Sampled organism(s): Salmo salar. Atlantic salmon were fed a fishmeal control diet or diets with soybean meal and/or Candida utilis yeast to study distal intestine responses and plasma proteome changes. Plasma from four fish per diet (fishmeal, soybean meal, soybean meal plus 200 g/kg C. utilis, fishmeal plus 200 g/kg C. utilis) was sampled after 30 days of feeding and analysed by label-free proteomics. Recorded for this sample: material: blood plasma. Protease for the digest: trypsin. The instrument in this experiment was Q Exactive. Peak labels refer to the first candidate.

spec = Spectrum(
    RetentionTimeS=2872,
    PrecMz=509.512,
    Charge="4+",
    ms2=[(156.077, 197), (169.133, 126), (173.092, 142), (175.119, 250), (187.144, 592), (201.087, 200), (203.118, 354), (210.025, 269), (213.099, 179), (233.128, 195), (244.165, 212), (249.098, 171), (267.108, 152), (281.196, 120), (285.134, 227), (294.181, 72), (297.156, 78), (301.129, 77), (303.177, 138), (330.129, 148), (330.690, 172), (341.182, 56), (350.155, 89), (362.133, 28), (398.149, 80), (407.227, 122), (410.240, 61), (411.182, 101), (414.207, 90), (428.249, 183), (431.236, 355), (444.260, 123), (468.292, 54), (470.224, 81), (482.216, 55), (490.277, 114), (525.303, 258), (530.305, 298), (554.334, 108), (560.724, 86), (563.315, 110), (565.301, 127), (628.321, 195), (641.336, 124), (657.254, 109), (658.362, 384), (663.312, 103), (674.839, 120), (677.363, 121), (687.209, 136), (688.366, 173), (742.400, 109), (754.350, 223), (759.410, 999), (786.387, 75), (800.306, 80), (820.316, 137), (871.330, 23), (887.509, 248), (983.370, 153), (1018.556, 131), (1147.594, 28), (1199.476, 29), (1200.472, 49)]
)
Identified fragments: 175.119 (y1) | 303.177 (y2) | 431.236 (y3) | 530.305 (y4) | 658.362 (y5) | 887.509 (y7) | 444.260 (y7^2+) | 1018.556 (y8) | 1147.594 (y9) | 428.249 (b4) | 525.303 (b5) | 688.366 (b6) | 759.410 (b7) | 414.207 (y3-NH3) | 641.336 (y5-NH3) | 565.301 (y9-H2O^2+) | 281.196 (b3-H2O) | 410.240 (b4-H2O) | 330.129 (AEE internal)
Matches:
1) GKLEPYAEEMKTQVQQR 0.99
Elemental formula: C87H143N25O29S
Matched intensity: 41%
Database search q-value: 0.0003